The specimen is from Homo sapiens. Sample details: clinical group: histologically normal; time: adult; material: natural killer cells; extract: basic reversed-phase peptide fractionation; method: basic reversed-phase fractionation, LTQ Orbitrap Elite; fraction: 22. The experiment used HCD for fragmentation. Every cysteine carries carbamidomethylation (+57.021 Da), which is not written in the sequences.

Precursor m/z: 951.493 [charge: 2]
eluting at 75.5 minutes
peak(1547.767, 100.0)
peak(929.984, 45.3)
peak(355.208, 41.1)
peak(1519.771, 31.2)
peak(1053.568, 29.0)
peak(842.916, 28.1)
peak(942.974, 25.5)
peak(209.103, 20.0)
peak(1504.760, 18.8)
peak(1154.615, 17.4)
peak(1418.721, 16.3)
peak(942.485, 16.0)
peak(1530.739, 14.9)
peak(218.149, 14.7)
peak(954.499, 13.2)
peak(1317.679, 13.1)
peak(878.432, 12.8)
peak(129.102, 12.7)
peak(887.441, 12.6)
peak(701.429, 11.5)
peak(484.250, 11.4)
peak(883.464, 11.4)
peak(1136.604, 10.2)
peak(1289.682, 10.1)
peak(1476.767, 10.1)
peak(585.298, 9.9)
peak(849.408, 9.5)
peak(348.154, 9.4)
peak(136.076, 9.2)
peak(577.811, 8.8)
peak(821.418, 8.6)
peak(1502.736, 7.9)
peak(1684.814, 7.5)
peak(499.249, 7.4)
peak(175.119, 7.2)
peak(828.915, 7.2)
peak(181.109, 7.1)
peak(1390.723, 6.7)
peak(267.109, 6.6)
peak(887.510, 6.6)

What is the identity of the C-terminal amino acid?
K, lysine.

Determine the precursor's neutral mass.
1900.971 Da, from (m/z − 1.00728) × 2.

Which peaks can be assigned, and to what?
y2 218.149, y3 355.208, y4 484.250, y5 585.298, y7 849.408, b4 499.249, b7 883.464, b8 954.499, b9 1053.568, b10 1154.615, b10++ 577.811, b11 1317.679, b12 1418.721, b13 1547.767, b14 1684.814, b14++ 842.916, b15++ 878.432, b10-H2O 1136.604, b13-NH3 1530.739, a1 129.102, a11 1289.682, a12 1390.723, a13 1519.771, prec-H2O++ 942.485, prec-NH3++ 942.974, int HA-CO 181.109, int HA 209.103, int EH 267.109, imm(Y) 136.076

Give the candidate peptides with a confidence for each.
(+43.01)-LENVIRDAVTYTEHAK
Estimated confidence: 0.99
Not ruled out: none in contention

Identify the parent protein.
Histone H4 (H4C1, P62805), residues 63 to 78.

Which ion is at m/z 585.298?
m/z 585.298 corresponds to y5, i.e. the last 5 residues (TEHAK), charge 1+.

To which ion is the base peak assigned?
m/z 1547.767 is labelled b13, which refers to the first 13 residues (LENVIRDAVTYTE), charge 1+.

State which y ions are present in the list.
y2, y3, y4, y5 and y7.